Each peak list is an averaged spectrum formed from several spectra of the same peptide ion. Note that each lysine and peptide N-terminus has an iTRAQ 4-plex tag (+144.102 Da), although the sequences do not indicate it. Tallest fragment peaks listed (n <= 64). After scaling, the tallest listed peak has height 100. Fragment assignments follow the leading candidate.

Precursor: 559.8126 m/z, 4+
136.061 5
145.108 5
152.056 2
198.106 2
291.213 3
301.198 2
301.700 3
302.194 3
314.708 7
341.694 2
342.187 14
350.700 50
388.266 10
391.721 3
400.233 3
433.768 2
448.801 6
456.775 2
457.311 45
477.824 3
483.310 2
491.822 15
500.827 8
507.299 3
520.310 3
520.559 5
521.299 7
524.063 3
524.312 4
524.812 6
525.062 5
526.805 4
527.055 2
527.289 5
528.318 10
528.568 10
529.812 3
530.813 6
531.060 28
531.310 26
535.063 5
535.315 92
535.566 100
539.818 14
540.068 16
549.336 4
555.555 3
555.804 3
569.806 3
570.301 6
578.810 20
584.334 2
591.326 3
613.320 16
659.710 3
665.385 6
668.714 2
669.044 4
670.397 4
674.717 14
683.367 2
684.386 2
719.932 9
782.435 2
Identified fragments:
291.21	y1
388.27	y2
570.30	y12^3+
457.31	b2
350.70	b5^2+
400.23	b6^2+
456.78	b7^2+
521.30	b8^2+
578.81	b9^2+
448.80	y5-17^2+
491.82	y6-98^2+
549.34	y7-98^2+
670.40	y9-98^2+
719.93	y10-98^2+
683.37	b5-17
341.69	b5-18^2+
342.19	b5-17^2+
782.44	b6-17
391.72	b6-17^2+
569.81	b9-18^2+
613.32	b10-98^2+
535.32	parent-98^4+
555.56	parent-17^4+
145.11	whole tag
535.57	parent-98^4+ isotope
555.80	parent-17^4+ isotope
Putative peptide: RRAGDVLEDS(ph)PKRPK
Conf.: very high
Mods: phosphorylation on S10; Intensity explained: 65%; Bond coverage: 9 of 14

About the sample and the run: The analysed material came from Mus musculus. Which fragmentation method? HCD.